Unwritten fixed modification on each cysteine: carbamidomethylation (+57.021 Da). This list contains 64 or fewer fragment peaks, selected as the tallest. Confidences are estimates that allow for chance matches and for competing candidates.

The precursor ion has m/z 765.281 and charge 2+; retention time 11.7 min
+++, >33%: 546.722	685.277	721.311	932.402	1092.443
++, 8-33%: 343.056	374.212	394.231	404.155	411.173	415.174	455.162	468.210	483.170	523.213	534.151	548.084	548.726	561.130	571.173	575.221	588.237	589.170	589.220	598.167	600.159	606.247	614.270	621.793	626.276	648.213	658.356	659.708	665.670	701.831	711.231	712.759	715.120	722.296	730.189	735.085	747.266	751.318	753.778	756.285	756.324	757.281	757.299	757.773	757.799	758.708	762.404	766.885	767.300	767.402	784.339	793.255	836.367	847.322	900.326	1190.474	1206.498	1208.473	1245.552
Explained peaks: y4+ 523.213, y6+ 721.311, y8+ 932.402, y9+ 1092.443, y9++ 546.722, y10+ 1206.498, y11++ 685.277, b4+ 598.167, y3-H2O+ 404.155, y5-H2O+ 606.247, precursor-H2O++ 756.285, int. PNPTTD 626.276
Suggested sequence: CYNCPNPTTDCK [confident]
Elemental formula: C60H92N18O23S3; Explained intensity: 32%; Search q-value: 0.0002; Order not shown by the fragments: P5-N6, P7-T8, T9-K12

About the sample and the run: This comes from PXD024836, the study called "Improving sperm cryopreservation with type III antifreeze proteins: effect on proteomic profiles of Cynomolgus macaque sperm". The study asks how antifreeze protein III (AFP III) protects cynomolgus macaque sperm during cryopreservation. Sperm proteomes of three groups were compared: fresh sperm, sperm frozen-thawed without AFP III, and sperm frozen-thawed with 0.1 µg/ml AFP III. Sample conditions: organism: Macaca fascicularis; material: sperm. Protease for the digest: trypsin. Instrument used: timsTOF Pro.